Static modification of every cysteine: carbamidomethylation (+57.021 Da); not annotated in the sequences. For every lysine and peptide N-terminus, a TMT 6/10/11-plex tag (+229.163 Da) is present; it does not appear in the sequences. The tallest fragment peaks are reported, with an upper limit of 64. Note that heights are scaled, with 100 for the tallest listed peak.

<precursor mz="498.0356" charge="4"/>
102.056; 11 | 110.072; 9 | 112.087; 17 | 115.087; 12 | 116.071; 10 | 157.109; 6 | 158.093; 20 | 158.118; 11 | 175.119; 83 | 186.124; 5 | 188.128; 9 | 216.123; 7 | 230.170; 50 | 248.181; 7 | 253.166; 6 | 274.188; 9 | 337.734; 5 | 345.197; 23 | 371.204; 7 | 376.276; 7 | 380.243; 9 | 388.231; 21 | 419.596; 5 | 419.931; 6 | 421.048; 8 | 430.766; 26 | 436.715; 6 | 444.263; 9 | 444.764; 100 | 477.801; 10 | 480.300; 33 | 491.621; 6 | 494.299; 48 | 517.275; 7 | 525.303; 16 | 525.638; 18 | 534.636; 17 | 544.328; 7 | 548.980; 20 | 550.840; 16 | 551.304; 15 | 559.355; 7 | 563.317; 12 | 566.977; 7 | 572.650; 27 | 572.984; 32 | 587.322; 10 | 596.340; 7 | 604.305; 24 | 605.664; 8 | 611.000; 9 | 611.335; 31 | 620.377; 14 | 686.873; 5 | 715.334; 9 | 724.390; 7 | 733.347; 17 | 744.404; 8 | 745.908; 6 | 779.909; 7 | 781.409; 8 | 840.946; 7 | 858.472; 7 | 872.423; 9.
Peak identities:
y1 +R: 175.119
y2 +V: 274.188
y3 +N: 388.231
y4 +E: 517.275
y5 +S: 604.305
y6 +E: 733.347
y9++ +VIR: 551.304
y12+++ +KGE: 548.980
b1 +D: 345.197
b3++ +KG: 380.243
b4++ +E: 444.764
b5++ +V: 494.299
b6++ +I: 550.840
b7+++ +R: 419.596
b9+++ +ES: 491.621
b10+++ +E: 534.636
b11++ +N: 858.472
b11+++: 572.650
y1-H2O: 157.109
y1-NH3: 158.093
y3-NH3: 371.204
y6-H2O: 715.334
y7-NH3: 872.423
y7-NH3++: 436.715
b7-NH3++: 620.377
KGE internal: 544.328
imm E: 102.056
imm R-NH3: 112.087
whole tag: 230.170
b7+++ isotope: 419.931
b11+++ isotope: 572.984
Sequences that fit:
#1 DKGEVIRESENVR (firm, 99%)
Mods: only the fixed ones
Formula: C78[13C]8H147N23[15N]2O28
Theoretical neutral mass: 1988.1056 Da
Cleavages seen: 11 of 12
Protein: Titin (Ttn, A2ASS6)
Residues: 7475-7487
Precursor neutral mass: 1988.113 Da
Order not fixed by the main ion series: K2-G3

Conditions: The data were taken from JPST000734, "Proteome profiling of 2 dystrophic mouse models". The specimen is from Mus musculus. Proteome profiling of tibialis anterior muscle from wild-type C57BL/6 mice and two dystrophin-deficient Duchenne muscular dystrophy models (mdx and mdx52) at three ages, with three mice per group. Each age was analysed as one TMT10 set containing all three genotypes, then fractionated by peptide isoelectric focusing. Proteins were subjected to digestion with trypsin. Note that the data were acquired on Q Exactive with HCD fragmentation.